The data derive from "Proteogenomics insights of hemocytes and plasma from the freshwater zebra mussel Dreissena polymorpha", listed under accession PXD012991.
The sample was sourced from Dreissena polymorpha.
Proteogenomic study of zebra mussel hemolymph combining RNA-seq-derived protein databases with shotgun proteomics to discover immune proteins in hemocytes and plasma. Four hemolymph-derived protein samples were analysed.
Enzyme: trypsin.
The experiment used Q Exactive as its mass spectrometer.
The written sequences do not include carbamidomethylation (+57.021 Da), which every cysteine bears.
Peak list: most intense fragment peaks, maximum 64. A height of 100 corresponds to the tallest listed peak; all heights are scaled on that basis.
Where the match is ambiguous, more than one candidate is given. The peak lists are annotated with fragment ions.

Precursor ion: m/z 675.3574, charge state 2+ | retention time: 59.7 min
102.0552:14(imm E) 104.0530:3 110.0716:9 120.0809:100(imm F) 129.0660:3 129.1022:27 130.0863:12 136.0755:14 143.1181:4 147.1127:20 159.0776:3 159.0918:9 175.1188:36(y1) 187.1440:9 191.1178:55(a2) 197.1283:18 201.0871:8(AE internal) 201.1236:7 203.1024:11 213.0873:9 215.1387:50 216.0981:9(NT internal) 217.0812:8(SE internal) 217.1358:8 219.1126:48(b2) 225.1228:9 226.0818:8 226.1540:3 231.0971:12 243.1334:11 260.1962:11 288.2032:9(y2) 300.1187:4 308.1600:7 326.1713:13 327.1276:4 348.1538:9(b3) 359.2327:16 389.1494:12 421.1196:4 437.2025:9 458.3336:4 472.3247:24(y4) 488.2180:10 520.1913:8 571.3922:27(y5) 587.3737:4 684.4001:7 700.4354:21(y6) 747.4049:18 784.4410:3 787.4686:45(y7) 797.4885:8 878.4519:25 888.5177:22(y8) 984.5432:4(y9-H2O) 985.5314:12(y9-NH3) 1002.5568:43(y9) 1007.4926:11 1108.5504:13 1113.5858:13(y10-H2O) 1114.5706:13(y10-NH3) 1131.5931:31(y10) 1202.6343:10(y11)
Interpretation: FAENTSEVLALR (secure, 99%)
Modifications: none
Formula: C59H96N16O20
Calculated monoisotopic mass: 1348.6987 Da
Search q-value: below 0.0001
Source protein: Cytochrome c oxidase subunit 4 (DPMN_175870, A0A9D4E7E2)
Species: Dreissena polymorpha
Observed mass: 1348.700 Da
Order not shown by the fragments: L9-A10
Probable co-eluting peptide: ELTEMCEVVIK/2 at m/z 675.83, with y1 = 147.1127; b2 = 243.1334; y2 = 260.1962; y4 = 458.3336; y5 = 587.3737; y6 = 747.4049; y7 = 878.4519; y8 = 1007.4926